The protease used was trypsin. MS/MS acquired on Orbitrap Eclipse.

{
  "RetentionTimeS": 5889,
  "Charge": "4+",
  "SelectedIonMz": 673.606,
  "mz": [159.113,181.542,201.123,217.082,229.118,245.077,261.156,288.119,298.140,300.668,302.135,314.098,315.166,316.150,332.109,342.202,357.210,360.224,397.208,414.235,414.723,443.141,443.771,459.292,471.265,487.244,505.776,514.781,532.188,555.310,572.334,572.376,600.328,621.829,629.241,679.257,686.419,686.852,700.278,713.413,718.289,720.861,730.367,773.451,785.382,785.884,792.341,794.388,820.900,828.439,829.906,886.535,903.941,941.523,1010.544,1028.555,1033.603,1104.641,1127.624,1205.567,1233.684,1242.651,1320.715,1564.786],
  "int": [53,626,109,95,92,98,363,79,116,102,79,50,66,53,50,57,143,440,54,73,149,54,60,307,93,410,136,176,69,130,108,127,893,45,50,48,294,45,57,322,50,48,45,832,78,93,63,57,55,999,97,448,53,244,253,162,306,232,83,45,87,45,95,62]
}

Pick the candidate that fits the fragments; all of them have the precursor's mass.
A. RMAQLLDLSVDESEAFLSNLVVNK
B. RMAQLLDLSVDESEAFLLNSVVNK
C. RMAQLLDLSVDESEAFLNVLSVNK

RMAQLLDLSVDESEAFLSNLVVNK, candidate A. Per candidate, the matched b and y ions number 29 for A, 27 for B and 26 for C.

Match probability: 0.99
Assigned peaks: 261.16: y2 +NK, 360.22: y3 +V, 459.29: y4 +V, 572.38: y5 +L, 686.42: y6 +N, 773.45: y7 +S, 886.54: y8 +L, 443.77: y8++, 1033.60: y9 +F, 1104.64: y10 +A, 1233.68: y11 +E, 1320.72: y12 +S, 1564.79: y14 +DE, 487.24: b4, 600.33: b5 +L, 300.67: b5++, 713.41: b6 +L, 357.21: b6++, 828.44: b7 +D, 414.72: b7++, 941.52: b8 +L, 471.27: b8++, 1028.56: b9 +S, 514.78: b9++, 1127.62: b10 +V, 1242.65: b11 +D, 621.83: b11++, 794.39: b14++ +ESE, 829.91: b15++ +A, 1010.54: b9-H2O, 505.78: b9-H2O++, 555.31: b10-H2O++, 720.86: b13-H2O++, 785.38: b14-H2O++, 820.90: b15-H2O++, 572.33: a5, 201.12: LS internal, 217.08: ES internal, 229.12: LD internal, 245.08: DE internal, 288.12: SEA internal, 298.14: DLS-H2O internal, 302.14: SVD internal, 314.10: DES-H2O internal, 315.17: LSN internal, 316.15: DLS internal, 332.11: DES internal, 342.20: LLD internal, 414.24: SNLV internal, 785.88: b14-H2O++ M+1